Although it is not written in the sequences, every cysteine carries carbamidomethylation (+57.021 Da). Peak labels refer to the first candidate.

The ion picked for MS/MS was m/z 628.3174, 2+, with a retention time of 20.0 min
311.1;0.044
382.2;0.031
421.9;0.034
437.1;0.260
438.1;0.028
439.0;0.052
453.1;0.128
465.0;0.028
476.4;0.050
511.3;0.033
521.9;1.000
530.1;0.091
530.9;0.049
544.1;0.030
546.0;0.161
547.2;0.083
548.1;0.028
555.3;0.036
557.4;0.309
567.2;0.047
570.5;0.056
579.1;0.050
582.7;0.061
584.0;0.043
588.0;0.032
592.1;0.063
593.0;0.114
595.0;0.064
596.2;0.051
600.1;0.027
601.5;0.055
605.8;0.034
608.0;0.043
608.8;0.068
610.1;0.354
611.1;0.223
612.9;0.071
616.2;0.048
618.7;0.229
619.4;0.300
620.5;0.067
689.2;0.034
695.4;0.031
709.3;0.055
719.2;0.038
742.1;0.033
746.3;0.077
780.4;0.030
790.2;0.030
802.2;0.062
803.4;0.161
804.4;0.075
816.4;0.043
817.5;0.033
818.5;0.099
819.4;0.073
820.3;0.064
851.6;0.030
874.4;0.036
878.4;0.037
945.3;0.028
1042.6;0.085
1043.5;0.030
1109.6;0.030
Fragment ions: 311.1: b4 | 382.2: b5 | 453.1: b6 | 476.4: y4 | 521.9: y12^2 | 530.1: y5-NH3 | 557.4: y13^2 | 567.2: b8 | 593.0: y14^2 | 619.4: prec-H2O^2 | 689.2: y7 | 709.3: b10 | 746.3: y8 | 780.4: b11 | 803.4: y9 | 804.4: y9 iso1 | 851.6: b12 | 874.4: y10 | 945.3: y11 | 1042.6: y12 | 1043.5: y12 iso1 | 1109.6: b14
Proposed sequence: AAAPAAGGAAAAEEK
Match confidence: 99%
Modifications: none; Calculated mass: 1254.6204 Da; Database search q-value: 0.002; Precursor neutral mass: 1254.620 Da; Order not fixed by the main ion series: none

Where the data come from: The proteins underwent trypsin digestion. Fragmentation | CID. MS2 resolution: low (0.5 m/z tolerance).